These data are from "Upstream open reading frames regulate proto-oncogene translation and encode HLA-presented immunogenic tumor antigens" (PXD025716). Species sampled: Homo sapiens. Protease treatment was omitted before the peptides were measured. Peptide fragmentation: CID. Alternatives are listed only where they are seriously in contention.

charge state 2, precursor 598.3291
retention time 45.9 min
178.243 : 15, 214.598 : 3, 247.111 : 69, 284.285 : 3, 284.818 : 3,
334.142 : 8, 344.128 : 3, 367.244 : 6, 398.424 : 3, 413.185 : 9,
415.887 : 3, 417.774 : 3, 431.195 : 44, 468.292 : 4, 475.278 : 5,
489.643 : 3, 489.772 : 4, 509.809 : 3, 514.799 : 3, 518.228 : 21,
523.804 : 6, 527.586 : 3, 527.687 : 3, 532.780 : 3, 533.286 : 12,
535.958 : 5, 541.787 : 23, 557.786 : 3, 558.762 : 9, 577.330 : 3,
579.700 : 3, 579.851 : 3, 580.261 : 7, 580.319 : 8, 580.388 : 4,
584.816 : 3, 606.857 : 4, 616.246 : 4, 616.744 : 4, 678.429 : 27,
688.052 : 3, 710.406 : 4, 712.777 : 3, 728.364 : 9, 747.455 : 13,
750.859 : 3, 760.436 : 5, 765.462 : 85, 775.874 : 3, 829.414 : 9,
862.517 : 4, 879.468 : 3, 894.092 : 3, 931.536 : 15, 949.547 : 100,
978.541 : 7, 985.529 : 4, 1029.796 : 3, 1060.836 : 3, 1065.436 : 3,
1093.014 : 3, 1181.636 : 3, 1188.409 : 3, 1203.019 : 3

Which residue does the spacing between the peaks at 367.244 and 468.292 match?
They sit 101.048 apart, and that matches threonine (T) (residue mass 101.048).

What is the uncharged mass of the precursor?
From (m/z − 1.00728) × 2 we get 1194.644 Da.

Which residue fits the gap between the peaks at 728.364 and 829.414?
For a gap of 101.050, the match is threonine (T), with residue mass 101.048.

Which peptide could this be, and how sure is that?
IPRTPLSPSPM - 99%

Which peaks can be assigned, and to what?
{"y2": 247.111, "y3": 334.142, "y4": 431.195, "y5": 518.228, "y7": 728.364, "y8": 829.414, "y10++": 541.787, "b3": 367.244, "b4": 468.292, "b6": 678.429, "b7": 765.462, "b8": 862.517, "b9": 949.547, "b9++": 475.278, "b10++": 523.804, "y4-H2O": 413.185, "y10-H2O++": 532.780, "b7-H2O": 747.455, "b9-H2O": 931.536, "b10-H2O++": 514.799}